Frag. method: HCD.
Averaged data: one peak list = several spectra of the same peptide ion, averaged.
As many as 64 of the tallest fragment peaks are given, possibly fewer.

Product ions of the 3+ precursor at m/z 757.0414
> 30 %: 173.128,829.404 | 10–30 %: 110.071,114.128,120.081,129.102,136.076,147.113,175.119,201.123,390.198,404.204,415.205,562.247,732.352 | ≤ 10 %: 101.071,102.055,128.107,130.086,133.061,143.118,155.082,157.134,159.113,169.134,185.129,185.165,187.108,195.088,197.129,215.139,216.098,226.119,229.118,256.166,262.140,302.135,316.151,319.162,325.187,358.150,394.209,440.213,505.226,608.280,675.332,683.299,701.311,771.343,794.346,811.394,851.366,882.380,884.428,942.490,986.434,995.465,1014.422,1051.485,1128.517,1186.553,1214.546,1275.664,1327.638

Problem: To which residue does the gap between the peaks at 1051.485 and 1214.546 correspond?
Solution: Spacing 163.061 -> tyrosine (Y), residue mass 163.063.

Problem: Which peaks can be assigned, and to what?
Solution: y1 +K (147.113), y2 +D (262.140), y3 +G (319.162), y4 +A (390.198), y5 +D (505.226), y6 +G (562.247), y7 +L (675.332), y8 +G (732.352), y9 +P (829.404), y9++ (415.205), y10 +I (942.490), y13 +GYI (1275.664), b2 +SI (201.123), b3 +D (316.151), b10 (1051.485), b11 +Y (1214.546), b12 +I (1327.638), y1-H2O (129.102), y1-NH3 (130.086), y3-NH3 (302.135), y9-H2O (811.394), a2 (173.128), a11 (1186.553), int(PG) (155.082), int(HG) (195.088), int(ID) (229.118), int(PGLG) (325.187), int(HGY) (358.150), int(PGLGD) (440.213), imm(Q) (101.071), imm(E) (102.055), imm(H) (110.071), imm(Y) (136.076)

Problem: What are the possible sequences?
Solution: SIDQGLNEHGYIIPGLGDAGDK (very high)

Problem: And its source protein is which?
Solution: Uracil phosphoribosyltransferase (upp, P0A8F0), residues 182 to 203.